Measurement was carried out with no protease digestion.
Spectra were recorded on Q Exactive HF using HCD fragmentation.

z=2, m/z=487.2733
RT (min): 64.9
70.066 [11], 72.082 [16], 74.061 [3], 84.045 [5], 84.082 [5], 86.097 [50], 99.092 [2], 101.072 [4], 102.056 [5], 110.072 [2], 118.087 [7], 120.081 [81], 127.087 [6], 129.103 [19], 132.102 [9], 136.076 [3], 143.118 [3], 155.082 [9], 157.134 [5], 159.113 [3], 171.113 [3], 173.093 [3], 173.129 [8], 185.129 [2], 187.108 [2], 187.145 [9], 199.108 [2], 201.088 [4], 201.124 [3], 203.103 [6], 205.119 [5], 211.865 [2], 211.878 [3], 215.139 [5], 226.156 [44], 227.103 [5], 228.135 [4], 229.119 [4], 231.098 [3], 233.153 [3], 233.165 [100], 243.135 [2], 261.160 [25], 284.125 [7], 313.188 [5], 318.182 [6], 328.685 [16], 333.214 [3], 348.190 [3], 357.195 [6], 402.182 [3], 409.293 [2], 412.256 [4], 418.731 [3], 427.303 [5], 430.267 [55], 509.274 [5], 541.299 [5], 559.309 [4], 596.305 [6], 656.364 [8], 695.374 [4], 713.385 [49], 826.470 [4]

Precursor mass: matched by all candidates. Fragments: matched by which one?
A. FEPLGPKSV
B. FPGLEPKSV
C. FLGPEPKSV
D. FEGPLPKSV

(C)
Matched b and y ions by option: 5 for A, 6 for B, 12 for C and 5 for D.

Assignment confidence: 99%
Ions assigned:
* 70.066 = immonium P
* 72.082 = immonium V
* 84.045 = immonium E-H2O
* 84.082 = immonium K-NH3
* 86.097 = immonium L/I
* 102.056 = immonium E
* 118.087 = y1
* 120.081 = immonium F
* 127.087 = int. GP-CO
* 143.118 = int. LG-CO
* 155.082 = int. GP
* 171.113 = int. LG
* 187.108 = y2-H2O
* 199.108 = int. PE-CO
* 205.119 = y2
* 226.156 = int. PK
* 227.103 = int. PE
* 233.165 = a2
* 261.160 = b2
* 284.125 = int. GPE
* 313.188 = int. PKS
* 318.182 = b3
* 328.685 = y6²⁺
* 333.214 = y3
* 348.190 = y7-H2O²⁺
* 357.195 = y7²⁺
* 412.256 = y4-H2O
* 430.267 = y4
* 541.299 = y5-H2O
* 559.309 = y5
* 656.364 = y6
* 695.374 = y7-H2O
* 713.385 = y7
* 826.470 = y8